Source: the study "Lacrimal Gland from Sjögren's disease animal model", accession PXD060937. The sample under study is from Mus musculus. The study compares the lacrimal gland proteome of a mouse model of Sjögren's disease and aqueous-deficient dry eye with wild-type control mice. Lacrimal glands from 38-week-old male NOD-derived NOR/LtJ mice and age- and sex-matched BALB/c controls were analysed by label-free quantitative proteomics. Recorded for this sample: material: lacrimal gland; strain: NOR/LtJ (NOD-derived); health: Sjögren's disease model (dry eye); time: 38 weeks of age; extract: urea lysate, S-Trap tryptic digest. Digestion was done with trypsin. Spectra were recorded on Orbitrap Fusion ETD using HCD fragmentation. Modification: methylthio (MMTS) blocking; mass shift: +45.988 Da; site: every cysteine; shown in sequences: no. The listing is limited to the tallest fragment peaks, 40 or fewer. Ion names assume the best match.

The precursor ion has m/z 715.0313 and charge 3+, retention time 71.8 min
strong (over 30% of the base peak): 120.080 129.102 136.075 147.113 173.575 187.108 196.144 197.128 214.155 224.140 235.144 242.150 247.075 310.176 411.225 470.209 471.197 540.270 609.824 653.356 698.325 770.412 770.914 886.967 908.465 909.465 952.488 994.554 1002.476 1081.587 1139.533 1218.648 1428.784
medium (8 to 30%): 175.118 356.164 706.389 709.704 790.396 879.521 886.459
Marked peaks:
147.113	y1
310.176	y2
411.225	y3
540.270	y4
653.356	y5
879.521	y7
994.554	y8
1081.587	y9
1218.648	y10
609.824	y10(2+)
1428.784	y12
886.459	y15(2+)
129.102	y1-H2O
706.389	y12-NH3(2+)
770.412	y13-H2O(2+)
197.128	a2
136.075	imm. Y
770.914	y13-H2O(2+) isotope
886.967	y15(2+) isotope
Shortlist: {"[Gln->pyro-Glu]-QLM[Oxidation]DVEPIHSDILLETYK": "90%"}
Elemental formula: C96H151N21O32S
Mass error: +7.7 ppm
Matched intensity: 51%